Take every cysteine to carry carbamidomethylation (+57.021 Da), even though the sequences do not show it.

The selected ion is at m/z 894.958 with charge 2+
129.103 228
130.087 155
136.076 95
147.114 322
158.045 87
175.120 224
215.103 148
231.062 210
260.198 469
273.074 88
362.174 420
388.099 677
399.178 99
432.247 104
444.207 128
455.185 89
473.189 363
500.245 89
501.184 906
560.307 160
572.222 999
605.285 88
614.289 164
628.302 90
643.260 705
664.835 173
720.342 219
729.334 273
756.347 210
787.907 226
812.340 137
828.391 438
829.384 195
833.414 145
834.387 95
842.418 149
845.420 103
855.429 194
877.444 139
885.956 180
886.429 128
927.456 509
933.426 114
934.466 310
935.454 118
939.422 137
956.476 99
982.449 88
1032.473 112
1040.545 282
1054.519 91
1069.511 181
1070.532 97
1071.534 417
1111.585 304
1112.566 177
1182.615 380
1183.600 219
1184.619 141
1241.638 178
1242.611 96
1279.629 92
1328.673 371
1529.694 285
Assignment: VDFVSGLHTLCGAGDIK
Confidence: confident
PTMs: only the fixed ones | Formula: C78H125N21O25S | Explained intensity: 37% | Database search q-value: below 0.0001 | Measured neutral mass: 1787.901 Da
Fragment ions:
129.103 228 y1-H2O
130.087 155 y1-NH3
136.076 95 none
147.114 322 y1
158.045 87 none
175.120 224 none
215.103 148 b2
231.062 210 none
260.198 469 y2
273.074 88 none
362.174 420 b3
388.099 677 none
399.178 99 none
432.247 104 y4
444.207 128 none
455.185 89 none
473.189 363 none
500.245 89 none
501.184 906 none
560.307 160 y6
572.222 999 none
605.285 88 b6
614.289 164 none
628.302 90 none
643.260 705 none
664.835 173 y13 2+
720.342 219 y7
729.334 273 none
756.347 210 b15-H2O 2+
787.907 226 y15 2+
812.340 137 none
828.391 438 none
829.384 195 none
833.414 145 y8
834.387 95 none
842.418 149 none
845.420 103 y16 2+
855.429 194 b8
877.444 139 none
885.956 180 prec-H2O 2+
886.429 128 prec-NH3 2+
927.456 509 none
933.426 114 none
934.466 310 y9
935.454 118 none
939.422 137 none
956.476 99 b9
982.449 88 none
1032.473 112 none
1040.545 282 none
1054.519 91 y10-NH3
1069.511 181 none
1070.532 97 none
1071.534 417 y10
1111.585 304 none
1112.566 177 none
1182.615 380 none
1183.600 219 none
1184.619 141 y11
1241.638 178 y12
1242.611 96 none
1279.629 92 none
1328.673 371 y13
1529.694 285 b15

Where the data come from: The sample was sourced from Homo sapiens. FFPE sections deparaffinized (xylene, ethanol series), lysed/reduced/alkylated at 99°C, trypsin digested, C18 desalted; EASY-nLC 1200 C18 75 min gradient on Q Exactive HF-X, DDA, HCD. Proteolysis was carried out with trypsin. For these spectra the fragmentation method was HCD.